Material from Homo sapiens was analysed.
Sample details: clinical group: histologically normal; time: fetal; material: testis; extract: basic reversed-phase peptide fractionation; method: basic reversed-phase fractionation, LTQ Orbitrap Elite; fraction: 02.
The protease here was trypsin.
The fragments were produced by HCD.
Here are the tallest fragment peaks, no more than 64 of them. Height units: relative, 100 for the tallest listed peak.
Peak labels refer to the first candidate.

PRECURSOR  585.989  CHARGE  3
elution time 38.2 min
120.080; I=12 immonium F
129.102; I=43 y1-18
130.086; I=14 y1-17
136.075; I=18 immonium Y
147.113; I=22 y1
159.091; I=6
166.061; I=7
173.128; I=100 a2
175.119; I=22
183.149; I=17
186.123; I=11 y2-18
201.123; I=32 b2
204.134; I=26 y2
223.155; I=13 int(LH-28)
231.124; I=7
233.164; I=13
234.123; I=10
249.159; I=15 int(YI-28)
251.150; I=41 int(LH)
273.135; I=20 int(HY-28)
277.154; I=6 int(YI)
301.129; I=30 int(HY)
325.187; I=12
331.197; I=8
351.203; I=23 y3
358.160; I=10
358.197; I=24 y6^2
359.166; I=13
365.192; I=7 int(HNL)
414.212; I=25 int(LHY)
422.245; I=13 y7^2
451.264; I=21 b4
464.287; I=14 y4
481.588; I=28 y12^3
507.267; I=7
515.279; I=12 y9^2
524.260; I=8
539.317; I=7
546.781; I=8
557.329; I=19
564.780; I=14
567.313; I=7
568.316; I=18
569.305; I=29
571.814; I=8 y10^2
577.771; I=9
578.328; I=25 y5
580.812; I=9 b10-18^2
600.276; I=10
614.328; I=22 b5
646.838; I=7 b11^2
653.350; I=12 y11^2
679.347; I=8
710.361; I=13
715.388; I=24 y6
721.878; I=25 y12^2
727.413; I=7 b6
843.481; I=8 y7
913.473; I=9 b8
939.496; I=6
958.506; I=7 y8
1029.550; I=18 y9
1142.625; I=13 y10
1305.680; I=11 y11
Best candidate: SILHYIADKHNLFGK
Chance of being right: 0.99
Explained intensity: 73%
Neutral mass: 1754.945 Da